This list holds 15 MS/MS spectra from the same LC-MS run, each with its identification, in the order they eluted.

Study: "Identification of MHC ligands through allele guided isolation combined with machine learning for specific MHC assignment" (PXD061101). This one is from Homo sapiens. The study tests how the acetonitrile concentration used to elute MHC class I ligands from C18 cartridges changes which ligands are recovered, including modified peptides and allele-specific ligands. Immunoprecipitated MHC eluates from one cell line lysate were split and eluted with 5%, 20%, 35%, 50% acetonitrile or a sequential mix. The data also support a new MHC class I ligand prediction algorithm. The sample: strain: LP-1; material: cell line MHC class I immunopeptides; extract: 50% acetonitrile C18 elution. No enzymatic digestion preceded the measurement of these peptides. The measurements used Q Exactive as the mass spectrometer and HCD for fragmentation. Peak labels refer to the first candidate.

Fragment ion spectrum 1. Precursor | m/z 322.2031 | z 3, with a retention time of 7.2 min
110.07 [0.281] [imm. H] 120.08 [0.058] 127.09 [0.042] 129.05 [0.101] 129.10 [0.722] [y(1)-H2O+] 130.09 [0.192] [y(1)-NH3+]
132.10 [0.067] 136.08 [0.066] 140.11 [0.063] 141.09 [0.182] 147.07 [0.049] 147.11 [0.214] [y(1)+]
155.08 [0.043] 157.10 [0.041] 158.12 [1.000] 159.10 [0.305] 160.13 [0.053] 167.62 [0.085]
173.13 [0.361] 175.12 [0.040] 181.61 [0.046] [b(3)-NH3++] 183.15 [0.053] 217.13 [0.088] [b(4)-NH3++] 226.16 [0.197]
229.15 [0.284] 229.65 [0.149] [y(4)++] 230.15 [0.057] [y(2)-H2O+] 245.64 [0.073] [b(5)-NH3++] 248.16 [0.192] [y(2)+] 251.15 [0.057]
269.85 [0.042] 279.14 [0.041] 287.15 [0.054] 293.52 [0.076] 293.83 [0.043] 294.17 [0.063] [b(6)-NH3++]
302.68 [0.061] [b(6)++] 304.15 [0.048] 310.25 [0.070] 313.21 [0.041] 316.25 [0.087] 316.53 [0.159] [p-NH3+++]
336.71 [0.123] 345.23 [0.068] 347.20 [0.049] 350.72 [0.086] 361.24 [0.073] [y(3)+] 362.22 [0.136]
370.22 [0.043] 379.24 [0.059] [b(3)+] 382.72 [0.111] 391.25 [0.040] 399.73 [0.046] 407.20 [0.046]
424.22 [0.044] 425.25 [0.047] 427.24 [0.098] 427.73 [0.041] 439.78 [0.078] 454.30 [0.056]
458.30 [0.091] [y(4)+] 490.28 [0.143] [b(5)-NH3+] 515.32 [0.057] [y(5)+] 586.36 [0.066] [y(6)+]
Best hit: KIHAGPITK
Confidence: almost certain
Alternatives: n/a
Chemical formula: C44H77N13O11

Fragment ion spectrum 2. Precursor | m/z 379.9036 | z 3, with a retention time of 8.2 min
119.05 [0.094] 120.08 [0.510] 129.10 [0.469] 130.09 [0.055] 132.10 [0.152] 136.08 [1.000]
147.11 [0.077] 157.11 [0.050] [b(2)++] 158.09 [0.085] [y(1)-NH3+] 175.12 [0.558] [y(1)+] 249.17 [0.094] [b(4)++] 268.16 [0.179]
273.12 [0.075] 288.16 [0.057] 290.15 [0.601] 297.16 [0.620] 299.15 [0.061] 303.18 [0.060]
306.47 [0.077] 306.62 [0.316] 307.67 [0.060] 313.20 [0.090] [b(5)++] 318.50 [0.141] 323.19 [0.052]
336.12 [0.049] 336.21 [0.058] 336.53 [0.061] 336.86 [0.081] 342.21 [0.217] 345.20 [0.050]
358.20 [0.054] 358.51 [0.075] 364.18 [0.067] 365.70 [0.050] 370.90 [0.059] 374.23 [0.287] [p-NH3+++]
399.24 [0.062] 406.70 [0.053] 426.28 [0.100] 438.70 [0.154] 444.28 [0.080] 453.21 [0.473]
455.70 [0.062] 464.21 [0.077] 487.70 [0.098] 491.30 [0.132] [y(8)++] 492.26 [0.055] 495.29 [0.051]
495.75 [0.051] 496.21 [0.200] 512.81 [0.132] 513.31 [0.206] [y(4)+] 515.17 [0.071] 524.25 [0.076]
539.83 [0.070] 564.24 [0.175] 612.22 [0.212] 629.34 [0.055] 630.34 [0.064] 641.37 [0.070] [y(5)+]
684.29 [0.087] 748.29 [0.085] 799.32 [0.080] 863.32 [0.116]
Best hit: RRIAQQLPR
Confidence: almost certain
Alternatives: n/a
Chemical formula: C48H88N20O12

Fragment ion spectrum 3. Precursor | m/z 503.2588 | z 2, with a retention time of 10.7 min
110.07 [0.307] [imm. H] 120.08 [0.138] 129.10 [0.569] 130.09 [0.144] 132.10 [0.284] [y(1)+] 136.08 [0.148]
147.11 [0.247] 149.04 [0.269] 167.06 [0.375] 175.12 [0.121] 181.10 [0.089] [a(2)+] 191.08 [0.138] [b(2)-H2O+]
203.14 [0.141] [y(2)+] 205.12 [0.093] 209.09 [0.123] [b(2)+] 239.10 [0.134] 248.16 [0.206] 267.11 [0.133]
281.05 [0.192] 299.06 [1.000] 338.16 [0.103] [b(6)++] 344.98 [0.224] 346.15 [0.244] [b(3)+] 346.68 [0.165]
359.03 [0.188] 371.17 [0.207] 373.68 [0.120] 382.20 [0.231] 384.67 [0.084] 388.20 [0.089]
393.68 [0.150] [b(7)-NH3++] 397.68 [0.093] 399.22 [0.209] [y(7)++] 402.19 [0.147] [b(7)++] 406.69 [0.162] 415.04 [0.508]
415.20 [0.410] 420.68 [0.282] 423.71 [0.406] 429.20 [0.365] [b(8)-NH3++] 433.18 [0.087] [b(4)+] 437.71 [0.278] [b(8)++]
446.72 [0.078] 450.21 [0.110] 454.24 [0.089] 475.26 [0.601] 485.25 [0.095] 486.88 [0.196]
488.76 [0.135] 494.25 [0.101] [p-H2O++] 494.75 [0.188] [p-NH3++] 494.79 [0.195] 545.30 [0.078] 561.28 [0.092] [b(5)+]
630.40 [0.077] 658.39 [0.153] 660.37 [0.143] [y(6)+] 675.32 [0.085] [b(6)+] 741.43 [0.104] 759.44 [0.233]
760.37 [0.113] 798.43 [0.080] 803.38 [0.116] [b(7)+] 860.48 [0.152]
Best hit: [Gln->pyro-Glu]-QPHSKNQAL
Confidence: almost certain
Alternatives: n/a
Chemical formula: C43H68N14O14

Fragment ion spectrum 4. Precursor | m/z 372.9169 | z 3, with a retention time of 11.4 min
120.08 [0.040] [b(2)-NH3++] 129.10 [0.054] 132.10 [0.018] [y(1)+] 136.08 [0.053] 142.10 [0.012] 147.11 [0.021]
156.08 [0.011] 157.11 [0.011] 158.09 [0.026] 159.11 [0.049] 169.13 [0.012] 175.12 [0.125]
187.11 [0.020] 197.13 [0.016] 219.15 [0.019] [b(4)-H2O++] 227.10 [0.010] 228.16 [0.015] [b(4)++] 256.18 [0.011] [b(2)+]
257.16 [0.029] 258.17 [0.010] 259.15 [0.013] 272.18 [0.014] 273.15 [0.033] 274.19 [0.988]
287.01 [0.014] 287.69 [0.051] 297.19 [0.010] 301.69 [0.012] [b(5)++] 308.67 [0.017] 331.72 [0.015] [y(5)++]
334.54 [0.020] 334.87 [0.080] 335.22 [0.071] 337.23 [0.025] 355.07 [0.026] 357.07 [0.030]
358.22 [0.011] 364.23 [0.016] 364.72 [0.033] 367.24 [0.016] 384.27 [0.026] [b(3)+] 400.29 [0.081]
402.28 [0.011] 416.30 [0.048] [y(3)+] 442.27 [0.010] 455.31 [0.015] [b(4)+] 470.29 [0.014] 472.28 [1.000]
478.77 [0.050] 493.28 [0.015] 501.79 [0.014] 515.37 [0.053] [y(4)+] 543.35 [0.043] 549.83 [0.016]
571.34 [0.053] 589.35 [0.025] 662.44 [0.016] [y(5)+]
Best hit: RVKAFVKRL
Confidence: highly likely
Alternatives: n/a
Chemical formula: C52H93N17O10

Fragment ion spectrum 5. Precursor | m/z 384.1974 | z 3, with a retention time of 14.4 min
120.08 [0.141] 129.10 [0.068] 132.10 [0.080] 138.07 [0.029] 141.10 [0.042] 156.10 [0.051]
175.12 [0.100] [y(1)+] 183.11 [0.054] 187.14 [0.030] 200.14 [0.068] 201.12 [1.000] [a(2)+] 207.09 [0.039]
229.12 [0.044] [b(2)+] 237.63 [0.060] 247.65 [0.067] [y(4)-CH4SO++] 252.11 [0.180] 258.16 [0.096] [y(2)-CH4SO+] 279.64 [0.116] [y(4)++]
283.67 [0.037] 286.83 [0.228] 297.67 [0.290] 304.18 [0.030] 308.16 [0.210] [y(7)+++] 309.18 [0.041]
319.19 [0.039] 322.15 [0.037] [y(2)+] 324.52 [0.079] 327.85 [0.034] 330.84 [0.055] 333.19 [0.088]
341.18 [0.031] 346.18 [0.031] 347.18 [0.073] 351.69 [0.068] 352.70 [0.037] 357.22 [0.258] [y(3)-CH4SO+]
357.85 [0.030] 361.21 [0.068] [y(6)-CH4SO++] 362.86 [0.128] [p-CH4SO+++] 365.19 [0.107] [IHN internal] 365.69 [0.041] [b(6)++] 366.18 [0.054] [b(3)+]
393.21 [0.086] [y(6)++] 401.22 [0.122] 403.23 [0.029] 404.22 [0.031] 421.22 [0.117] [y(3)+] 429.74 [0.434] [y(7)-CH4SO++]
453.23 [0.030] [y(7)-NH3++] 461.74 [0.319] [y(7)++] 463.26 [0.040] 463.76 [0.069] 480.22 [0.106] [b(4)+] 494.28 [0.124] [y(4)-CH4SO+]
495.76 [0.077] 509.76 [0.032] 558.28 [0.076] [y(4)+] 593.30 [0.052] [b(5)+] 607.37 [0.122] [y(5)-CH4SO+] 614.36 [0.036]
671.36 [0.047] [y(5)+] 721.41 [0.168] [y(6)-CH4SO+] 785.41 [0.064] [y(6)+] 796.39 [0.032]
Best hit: DIHNIHVM[Oxidation]R
Confidence: almost certain
Alternatives: n/a
Chemical formula: C48H79N17O14S

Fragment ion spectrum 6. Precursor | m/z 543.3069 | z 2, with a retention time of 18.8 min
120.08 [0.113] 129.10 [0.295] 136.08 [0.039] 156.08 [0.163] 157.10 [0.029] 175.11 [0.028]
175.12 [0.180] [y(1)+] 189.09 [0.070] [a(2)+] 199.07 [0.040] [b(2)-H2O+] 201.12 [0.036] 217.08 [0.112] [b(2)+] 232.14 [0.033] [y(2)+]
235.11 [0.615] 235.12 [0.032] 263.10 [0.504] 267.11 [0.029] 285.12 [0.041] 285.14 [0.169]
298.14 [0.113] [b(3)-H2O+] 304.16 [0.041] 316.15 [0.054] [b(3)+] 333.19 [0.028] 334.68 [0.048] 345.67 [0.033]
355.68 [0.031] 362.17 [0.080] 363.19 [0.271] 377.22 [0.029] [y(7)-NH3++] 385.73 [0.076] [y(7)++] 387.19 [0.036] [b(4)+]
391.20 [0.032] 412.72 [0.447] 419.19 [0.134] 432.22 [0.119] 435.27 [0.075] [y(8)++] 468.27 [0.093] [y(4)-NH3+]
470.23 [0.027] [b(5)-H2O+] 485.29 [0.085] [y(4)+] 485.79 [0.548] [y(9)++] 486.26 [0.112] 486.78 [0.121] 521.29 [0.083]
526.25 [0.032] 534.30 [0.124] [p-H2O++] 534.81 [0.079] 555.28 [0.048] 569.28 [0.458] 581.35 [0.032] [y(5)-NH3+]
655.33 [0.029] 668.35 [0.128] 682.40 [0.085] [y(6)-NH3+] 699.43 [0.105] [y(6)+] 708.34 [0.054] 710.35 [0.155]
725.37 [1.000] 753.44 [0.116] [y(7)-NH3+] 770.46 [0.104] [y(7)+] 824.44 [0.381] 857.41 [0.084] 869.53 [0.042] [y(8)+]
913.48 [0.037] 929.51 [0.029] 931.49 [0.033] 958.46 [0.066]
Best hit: DTVATLPRGR
Confidence: almost certain
Alternatives: n/a
Chemical formula: C45H80N16O15
Probably mixed in: KTFPNTIEH [z=2] - y(1)+ 156.08, y(2)+ 285.12, y(6)+ 710.35, y(7)+ 857.41, b(8)+ 931.49, y(8)+ 958.46

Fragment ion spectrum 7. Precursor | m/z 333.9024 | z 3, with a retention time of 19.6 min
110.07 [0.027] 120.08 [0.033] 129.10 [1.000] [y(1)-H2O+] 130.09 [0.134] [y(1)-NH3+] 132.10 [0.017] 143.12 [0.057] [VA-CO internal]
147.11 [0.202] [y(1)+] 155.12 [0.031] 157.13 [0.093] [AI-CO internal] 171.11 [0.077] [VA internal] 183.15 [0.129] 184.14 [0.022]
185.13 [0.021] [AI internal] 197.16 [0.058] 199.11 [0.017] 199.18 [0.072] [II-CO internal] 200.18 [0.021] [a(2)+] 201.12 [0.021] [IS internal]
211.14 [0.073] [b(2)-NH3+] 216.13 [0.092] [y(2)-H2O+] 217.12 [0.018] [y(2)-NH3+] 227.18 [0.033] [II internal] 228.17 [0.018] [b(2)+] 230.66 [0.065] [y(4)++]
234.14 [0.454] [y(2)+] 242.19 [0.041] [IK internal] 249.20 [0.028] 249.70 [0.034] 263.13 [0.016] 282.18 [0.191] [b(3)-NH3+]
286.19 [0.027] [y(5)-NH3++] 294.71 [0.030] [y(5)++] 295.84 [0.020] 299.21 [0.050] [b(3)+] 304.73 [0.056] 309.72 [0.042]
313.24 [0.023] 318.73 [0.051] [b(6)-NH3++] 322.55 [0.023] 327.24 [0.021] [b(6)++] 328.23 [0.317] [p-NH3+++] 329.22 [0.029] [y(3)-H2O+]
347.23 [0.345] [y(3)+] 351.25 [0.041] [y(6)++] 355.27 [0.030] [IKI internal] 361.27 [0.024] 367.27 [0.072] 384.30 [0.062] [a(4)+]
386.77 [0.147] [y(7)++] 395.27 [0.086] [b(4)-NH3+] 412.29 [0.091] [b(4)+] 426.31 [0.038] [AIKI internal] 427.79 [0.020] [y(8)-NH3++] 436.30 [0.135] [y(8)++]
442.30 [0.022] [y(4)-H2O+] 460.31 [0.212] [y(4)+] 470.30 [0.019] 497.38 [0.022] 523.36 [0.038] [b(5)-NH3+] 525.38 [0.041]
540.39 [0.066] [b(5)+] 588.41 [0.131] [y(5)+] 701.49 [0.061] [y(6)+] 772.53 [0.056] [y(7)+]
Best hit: KVAIKIISK
Confidence: almost certain
Alternatives: n/a
Chemical formula: C47H90N12O11

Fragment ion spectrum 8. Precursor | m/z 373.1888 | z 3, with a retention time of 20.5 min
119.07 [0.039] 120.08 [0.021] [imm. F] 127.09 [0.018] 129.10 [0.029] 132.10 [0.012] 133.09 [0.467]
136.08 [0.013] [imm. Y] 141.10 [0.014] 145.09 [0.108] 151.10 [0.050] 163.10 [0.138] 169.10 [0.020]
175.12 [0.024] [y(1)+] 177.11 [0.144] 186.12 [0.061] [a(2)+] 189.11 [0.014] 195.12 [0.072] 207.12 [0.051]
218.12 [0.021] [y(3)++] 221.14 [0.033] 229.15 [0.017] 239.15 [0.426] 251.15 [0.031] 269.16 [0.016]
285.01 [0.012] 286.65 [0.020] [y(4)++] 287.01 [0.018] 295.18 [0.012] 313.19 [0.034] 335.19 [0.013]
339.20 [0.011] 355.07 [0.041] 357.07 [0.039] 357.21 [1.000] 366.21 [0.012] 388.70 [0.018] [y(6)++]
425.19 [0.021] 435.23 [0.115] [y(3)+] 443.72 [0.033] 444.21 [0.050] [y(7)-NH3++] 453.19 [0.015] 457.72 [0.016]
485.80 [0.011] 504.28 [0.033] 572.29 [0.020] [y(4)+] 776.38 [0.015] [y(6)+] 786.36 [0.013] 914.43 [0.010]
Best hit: NVQGFHPYR
Confidence: highly likely
Alternatives: n/a
Chemical formula: C51H72N16O13

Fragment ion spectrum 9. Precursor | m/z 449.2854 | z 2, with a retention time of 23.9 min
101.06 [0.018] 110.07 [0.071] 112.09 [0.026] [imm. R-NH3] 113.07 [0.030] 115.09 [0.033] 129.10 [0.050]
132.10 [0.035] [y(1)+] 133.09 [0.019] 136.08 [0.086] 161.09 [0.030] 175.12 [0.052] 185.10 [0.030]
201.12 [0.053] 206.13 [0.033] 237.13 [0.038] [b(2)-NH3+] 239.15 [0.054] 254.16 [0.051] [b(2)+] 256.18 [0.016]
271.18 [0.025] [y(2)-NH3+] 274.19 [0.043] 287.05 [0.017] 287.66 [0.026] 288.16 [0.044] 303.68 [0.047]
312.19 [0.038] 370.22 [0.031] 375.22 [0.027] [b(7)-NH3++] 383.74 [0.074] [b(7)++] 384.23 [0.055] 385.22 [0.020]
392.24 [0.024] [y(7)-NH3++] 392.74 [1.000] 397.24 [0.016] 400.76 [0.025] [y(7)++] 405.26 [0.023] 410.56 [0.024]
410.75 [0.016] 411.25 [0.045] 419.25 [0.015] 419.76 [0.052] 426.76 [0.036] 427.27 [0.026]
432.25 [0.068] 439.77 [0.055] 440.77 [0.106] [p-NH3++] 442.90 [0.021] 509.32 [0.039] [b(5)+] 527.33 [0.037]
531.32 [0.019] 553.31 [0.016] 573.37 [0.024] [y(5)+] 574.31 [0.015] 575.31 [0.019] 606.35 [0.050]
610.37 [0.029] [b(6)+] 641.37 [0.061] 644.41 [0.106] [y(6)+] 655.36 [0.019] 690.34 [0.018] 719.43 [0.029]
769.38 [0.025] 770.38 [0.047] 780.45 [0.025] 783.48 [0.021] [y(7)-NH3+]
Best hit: PRAALTRL
Confidence: almost certain
Alternatives: n/a
Chemical formula: C39H72N14O10
Probably mixed in: DLRPATDYHVR [z=3] - y(1)+ 175.12, y(2)+ 274.19, b(3)+ 385.22, y(3)+ 411.25, b(5)+ 553.31, y(4)+ 574.31, b(7)+ 769.38

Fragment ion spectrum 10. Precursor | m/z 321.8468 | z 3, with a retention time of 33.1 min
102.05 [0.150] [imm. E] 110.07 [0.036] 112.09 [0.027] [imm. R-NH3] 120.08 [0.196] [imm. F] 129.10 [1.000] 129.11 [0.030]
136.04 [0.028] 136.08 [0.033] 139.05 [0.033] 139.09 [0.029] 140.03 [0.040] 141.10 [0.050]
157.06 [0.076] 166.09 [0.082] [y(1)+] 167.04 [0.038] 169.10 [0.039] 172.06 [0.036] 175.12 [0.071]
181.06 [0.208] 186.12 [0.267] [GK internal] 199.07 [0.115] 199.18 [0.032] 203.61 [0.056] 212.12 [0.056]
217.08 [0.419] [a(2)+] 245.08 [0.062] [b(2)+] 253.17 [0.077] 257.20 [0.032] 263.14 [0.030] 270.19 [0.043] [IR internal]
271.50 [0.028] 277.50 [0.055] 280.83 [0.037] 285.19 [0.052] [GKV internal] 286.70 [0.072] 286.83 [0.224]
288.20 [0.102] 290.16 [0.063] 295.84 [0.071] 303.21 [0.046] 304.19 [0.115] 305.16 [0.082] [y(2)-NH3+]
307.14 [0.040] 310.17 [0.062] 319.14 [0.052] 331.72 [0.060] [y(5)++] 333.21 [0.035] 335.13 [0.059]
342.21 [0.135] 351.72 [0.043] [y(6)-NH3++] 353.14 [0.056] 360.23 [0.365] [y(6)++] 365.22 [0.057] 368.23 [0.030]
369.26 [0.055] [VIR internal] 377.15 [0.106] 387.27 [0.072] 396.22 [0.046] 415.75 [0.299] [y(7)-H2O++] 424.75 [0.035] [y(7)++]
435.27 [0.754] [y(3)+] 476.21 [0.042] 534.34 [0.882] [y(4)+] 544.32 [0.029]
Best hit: DEGKVIRF
Confidence: highly likely
Alternatives: n/a
Chemical formula: C43H70N12O13

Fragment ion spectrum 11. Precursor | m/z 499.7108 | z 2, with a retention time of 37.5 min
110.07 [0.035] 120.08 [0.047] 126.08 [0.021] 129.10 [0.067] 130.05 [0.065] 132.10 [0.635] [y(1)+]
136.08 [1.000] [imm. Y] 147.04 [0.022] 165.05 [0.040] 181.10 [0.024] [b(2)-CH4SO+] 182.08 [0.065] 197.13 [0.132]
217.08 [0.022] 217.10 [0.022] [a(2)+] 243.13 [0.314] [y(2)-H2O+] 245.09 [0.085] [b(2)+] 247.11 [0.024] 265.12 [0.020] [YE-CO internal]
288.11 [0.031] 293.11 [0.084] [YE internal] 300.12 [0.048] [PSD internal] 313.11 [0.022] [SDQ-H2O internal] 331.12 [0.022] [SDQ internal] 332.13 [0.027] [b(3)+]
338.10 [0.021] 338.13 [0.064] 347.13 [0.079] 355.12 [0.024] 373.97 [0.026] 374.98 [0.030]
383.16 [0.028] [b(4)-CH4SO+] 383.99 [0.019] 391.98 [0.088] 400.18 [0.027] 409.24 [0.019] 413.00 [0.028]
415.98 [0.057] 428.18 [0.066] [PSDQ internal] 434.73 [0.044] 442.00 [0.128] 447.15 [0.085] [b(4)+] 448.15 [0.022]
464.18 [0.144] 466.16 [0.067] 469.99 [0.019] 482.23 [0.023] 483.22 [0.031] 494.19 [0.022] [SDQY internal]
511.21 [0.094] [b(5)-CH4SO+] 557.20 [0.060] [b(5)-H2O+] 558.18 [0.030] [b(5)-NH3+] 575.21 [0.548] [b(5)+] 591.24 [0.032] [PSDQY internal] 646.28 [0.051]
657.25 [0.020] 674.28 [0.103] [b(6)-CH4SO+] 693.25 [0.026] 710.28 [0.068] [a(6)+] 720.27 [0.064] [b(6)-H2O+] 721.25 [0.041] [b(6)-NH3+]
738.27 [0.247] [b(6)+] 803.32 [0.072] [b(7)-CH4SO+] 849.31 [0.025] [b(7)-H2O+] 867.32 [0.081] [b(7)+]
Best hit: M[Oxidation]PSDQYEL
Confidence: almost certain
Alternatives: n/a
Chemical formula: C42H63N9O17S

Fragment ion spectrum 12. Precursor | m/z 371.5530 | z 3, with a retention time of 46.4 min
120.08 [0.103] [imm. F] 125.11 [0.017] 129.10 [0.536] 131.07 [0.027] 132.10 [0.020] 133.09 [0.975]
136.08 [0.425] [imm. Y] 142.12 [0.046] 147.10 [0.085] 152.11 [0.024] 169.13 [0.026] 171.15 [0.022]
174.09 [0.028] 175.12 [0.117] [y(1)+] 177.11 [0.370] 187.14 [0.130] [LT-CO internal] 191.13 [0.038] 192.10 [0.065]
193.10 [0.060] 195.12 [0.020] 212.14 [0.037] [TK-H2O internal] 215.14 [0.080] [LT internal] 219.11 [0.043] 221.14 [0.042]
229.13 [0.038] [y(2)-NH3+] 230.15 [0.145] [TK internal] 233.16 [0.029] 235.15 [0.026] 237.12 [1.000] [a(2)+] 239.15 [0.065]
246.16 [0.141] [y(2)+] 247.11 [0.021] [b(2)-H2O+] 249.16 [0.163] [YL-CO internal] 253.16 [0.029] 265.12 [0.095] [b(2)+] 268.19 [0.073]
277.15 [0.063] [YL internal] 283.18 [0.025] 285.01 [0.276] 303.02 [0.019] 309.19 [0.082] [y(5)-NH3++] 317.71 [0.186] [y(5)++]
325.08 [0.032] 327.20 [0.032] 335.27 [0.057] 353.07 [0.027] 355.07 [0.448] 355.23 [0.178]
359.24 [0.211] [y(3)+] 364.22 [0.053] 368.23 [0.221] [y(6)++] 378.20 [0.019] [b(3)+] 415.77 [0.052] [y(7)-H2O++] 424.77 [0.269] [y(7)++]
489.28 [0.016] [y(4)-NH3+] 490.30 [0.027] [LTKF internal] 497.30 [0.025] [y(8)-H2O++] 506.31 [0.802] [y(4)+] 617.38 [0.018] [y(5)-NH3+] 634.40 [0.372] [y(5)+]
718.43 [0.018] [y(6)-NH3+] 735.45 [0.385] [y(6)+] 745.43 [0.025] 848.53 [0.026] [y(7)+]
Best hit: TYLTKFIAR
Confidence: almost certain
Alternatives: n/a
Chemical formula: C53H85N13O13

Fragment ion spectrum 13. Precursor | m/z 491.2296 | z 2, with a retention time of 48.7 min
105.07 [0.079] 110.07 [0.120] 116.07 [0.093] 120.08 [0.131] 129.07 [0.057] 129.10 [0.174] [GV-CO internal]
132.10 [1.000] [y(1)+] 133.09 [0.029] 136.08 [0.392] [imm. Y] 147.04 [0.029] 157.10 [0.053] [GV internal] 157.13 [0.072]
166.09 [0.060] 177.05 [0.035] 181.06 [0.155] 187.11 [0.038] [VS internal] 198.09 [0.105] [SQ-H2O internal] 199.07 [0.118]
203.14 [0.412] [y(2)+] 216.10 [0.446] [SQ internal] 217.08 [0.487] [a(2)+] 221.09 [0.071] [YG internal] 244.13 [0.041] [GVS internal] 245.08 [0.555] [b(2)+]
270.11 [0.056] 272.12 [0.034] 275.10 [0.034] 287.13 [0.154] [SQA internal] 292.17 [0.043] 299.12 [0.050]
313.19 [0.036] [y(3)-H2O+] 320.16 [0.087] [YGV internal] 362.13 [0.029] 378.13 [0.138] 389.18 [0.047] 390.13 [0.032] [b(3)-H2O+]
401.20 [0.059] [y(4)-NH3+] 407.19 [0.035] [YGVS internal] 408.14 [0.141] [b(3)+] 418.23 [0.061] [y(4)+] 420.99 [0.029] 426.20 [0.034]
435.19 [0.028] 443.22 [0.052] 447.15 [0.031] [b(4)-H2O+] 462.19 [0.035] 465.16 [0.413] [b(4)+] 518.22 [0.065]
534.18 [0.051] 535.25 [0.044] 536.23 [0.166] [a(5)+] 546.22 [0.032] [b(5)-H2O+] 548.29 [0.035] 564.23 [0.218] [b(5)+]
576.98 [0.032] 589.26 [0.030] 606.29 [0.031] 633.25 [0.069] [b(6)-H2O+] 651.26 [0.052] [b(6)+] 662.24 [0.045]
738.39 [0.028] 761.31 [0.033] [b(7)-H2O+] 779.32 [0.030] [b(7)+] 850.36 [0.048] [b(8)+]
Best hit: DEYGVSQAL
Confidence: almost certain
Alternatives: n/a
Chemical formula: C42H64N10O17

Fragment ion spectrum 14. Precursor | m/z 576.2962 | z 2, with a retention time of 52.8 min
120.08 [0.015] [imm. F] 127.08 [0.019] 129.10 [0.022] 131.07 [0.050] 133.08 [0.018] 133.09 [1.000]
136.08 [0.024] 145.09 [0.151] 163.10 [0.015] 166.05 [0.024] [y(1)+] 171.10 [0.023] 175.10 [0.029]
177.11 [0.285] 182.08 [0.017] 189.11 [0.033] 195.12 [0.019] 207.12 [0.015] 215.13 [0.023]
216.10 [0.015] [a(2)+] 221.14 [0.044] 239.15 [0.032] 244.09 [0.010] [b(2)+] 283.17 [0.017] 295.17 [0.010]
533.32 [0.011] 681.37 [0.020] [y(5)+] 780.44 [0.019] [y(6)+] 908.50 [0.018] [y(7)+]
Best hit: NEQVLRFVM[Oxidation]
Confidence: highly likely
Alternatives: n/a
Chemical formula: C50H82N14O15S

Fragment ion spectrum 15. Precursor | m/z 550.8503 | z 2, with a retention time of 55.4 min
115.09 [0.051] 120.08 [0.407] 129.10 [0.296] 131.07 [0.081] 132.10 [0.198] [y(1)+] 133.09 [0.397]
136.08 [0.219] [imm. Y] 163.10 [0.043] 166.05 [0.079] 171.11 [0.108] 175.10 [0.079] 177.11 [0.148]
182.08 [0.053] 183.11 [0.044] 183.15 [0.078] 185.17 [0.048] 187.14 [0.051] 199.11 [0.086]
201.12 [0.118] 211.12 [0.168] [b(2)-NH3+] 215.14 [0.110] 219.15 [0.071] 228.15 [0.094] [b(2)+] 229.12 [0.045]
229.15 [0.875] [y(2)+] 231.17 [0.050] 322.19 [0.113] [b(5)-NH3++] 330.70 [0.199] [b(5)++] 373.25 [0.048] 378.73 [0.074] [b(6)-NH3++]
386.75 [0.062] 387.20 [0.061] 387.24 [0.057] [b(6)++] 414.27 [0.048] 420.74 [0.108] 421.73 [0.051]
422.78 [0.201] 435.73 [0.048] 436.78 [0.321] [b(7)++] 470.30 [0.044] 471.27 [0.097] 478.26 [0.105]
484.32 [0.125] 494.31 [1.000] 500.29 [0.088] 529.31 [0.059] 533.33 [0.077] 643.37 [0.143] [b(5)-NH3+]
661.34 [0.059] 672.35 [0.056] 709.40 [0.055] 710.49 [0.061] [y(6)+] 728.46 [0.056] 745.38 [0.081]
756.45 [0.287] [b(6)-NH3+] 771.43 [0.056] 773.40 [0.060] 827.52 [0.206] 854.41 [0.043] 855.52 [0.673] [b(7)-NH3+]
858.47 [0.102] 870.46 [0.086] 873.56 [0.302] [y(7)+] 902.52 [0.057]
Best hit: ARYIRIVPL
Confidence: almost certain
Alternatives: n/a
Chemical formula: C52H89N15O11